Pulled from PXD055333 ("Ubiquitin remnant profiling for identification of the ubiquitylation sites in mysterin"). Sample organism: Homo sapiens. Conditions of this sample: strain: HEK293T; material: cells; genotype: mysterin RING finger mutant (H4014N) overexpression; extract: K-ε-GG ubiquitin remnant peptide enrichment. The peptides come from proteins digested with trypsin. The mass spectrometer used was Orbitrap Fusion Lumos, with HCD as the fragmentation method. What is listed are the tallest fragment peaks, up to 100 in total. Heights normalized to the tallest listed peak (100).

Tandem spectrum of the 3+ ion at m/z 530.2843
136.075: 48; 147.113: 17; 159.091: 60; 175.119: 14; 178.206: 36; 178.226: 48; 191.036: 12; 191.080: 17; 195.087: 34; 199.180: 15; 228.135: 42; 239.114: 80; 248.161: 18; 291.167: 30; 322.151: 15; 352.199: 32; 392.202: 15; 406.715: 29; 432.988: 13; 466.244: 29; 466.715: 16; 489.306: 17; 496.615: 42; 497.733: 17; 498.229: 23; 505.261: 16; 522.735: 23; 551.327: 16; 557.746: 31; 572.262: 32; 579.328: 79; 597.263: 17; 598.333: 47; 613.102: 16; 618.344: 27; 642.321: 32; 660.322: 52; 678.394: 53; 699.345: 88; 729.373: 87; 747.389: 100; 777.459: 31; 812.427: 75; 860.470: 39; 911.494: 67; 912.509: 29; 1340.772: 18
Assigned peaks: 147.113 is y1 +K; 248.161 is y2 +T; 489.306 is y4 +QL; 618.344 is y5 +E; 747.389 is y6 +E; 860.470 is y7 +L; 598.333 is b4; 729.373 is b5 +M
Rank 1: K[+114.0429]LQNMLEEQLTK
Estimated probability: 0.99
Modified residues: a diglycine remnant of ubiquitin on K1
Matched intensity: 21%
Cleavages seen: 7 of 11
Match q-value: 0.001
Species: Homo sapiens
Observed mass: 1587.831 Da